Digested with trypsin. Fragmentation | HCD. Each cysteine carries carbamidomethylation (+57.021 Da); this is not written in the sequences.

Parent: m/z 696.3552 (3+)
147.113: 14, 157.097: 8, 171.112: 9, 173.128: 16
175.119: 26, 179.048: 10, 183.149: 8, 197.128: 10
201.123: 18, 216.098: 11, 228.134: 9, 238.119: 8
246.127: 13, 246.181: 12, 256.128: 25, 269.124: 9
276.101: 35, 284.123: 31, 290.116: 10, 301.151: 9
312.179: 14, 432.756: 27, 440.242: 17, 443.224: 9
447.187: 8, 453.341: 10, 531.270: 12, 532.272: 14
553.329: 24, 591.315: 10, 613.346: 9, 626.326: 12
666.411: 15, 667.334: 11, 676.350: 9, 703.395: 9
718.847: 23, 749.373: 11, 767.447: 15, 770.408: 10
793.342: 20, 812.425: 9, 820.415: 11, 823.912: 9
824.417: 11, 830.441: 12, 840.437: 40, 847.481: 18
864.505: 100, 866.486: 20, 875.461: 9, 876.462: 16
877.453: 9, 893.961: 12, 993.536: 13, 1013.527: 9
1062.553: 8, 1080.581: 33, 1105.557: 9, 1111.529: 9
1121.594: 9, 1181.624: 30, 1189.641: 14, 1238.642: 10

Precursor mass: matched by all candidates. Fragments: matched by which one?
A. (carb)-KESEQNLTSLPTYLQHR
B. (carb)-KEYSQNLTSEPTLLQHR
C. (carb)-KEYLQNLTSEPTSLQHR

Answer: B
Count of matched b and y ions: 7 for A, 17 for B and 8 for C.

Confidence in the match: 99%
What each peak is:
y1 175.119
SQ internal 216.098
NL internal 228.134
b2-NH3 284.123
b2 301.151
y2 312.179
y7(2+) 432.756
y3 440.242
SQNL internal 443.224
b3-NH3 447.187
y9-NH3(2+) 532.272
y4 553.329
y10(2+) 591.315
y5 666.411
y6 767.447
b6 793.342
y14(2+) 812.425
b14(2+) 824.417
y7-NH3 847.481
y7 864.505
y15(2+) 893.961
y8 993.536
y9-H2O 1062.553
y9 1080.581
y10 1181.624